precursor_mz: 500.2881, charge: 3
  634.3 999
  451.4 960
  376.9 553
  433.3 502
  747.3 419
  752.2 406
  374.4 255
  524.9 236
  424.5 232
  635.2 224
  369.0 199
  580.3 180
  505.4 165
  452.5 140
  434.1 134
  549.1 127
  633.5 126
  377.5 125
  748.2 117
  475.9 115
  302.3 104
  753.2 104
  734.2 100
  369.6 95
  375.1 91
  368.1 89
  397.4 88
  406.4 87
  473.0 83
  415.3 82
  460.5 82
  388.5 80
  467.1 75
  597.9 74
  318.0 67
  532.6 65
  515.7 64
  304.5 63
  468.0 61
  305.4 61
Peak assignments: 580.3 y2, 752.2 y4, 376.9 y4++, 433.3 y5++, 505.4 b2, 634.3 b3, 747.3 b4, 374.4 b4++, 460.5 b6++, 524.9 b7++, 515.7 b7-H2O++, 451.4 y1 or b6-H2O++, 635.2 b3 iso1, 748.2 b4 iso1, 753.2 y4 iso1
Proposed peptides: {"[iTRAQ8plex]-TVEIN[Deamidated]GEK[iTRAQ8plex]": "95%"}
Modifications: an iTRAQ 8-plex tag on the N-terminus, deamidation on N5 and an iTRAQ 8-plex tag on K8
Monoisotopic mass: 1497.8500 Da
Share of listed intensity explained: 67%
Bond coverage: 5 of 7
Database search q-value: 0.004
Residues the ladder does not order: T1-V2, N5-G6

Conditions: The sample under study is from Rattus rattus. Sample details: material: INS-1E insulinoma cells; strain: INS-1E. The protease used was trypsin. Mass spectrometer LTQ Orbitrap Velos, fragmentation CID. Fragment masses are of low resolution, good to about 0.5 m/z.